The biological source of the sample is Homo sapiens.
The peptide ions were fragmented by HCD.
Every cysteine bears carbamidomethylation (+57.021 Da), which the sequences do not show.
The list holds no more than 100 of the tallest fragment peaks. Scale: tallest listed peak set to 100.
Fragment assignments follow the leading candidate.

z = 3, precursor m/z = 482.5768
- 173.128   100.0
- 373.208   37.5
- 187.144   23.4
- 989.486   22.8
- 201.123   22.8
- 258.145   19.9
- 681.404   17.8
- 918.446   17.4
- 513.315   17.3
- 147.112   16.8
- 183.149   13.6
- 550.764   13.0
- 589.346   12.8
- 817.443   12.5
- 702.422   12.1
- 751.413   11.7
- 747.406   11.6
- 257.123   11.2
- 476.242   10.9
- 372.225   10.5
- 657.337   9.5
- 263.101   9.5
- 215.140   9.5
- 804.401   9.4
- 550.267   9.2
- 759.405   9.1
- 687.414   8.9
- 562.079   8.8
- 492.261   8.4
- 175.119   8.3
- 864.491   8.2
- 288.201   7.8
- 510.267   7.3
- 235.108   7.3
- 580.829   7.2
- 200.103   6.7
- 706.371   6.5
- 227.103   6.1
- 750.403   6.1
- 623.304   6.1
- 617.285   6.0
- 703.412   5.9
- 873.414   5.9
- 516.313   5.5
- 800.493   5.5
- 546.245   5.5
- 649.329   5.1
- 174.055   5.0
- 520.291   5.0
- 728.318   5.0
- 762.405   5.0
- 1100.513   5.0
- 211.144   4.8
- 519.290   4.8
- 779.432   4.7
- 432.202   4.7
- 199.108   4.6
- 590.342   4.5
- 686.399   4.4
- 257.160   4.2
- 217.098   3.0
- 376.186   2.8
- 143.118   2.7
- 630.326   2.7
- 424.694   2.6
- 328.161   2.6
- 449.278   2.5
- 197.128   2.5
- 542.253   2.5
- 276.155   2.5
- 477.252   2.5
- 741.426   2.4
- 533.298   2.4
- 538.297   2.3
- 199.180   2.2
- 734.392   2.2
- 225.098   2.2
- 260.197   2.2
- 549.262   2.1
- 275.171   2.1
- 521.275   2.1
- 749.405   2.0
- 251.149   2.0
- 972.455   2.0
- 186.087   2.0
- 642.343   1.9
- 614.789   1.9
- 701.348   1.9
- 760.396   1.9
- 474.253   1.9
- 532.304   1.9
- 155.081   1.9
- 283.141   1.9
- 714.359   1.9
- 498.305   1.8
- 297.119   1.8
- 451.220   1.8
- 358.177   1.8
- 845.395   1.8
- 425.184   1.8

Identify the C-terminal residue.
It is lysine (K).

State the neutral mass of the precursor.
First m/z − 1.00728, then × 3: 1444.709 Da.

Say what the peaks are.
* 147.112 = y1
* 173.128 = a2
* 186.087 = internal AN
* 199.108 = internal PE-28
* 200.103 = internal AQ
* 201.123 = b2
* 227.103 = internal PE
* 257.123 = internal GAQ
* 258.145 = b3
* 276.155 = y2
* 328.161 = internal GAQA
* 373.208 = y3
* 432.202 = internal FFH
* 492.261 = y4-18
* 510.267 = y4
* 546.245 = internal NFFH
* 550.267 = y9-18^2
* 550.764 = y9-17^2
* 614.789 = y11-17^2
* 623.304 = y11^2
* 657.337 = y5
* 804.401 = y6
* 918.446 = y7
* 972.455 = y8-17
* 989.486 = y8
* 1100.513 = y9-17

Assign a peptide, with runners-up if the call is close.
* SLGAQANFFHPEK, probability 99%

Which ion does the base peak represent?
m/z: 173.128 | Ion: a2 | Description: the first 2 residues (SL), charge 1+, minus CO